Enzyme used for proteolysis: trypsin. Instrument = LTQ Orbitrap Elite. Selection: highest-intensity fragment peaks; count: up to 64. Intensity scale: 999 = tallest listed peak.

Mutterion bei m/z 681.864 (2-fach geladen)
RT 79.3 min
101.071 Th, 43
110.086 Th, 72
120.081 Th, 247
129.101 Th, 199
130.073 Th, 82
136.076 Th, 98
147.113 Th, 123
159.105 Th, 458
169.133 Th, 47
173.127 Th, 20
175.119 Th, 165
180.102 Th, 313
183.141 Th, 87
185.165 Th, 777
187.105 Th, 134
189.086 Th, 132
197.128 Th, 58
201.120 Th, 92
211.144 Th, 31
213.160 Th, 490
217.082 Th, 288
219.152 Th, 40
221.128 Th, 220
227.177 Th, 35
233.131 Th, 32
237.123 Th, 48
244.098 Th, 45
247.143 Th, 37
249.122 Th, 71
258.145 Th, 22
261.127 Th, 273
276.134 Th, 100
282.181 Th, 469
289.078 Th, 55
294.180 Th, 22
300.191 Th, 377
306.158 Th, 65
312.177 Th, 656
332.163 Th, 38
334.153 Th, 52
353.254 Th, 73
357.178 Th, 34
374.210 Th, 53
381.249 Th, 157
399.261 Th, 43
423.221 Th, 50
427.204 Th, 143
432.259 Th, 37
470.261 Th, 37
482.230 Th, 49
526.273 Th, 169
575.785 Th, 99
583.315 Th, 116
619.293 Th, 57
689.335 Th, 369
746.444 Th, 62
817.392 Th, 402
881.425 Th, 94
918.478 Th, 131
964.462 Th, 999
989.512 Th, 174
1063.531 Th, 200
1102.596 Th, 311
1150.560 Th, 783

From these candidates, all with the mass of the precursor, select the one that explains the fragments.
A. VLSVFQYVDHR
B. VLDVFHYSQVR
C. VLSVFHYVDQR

VLSVFQYVDHR, labeled A. Compare the matched b and y ions: 13 for A, 4 for B and 9 for C.

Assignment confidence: 0.99
What each peak is:
175.12: y1
312.18: y2
427.20: y3
526.27: y4
689.34: y5
817.39: y6
964.46: y7
1063.53: y8
1150.56: y9
575.79: y9++
213.16: b2
300.19: b3
399.26: b4
282.18: b3-H2O
381.25: b4-H2O
185.17: a2
247.14: internal VF
276.13: internal FQ
101.07: immonium Q
120.08: immonium F
136.08: immonium Y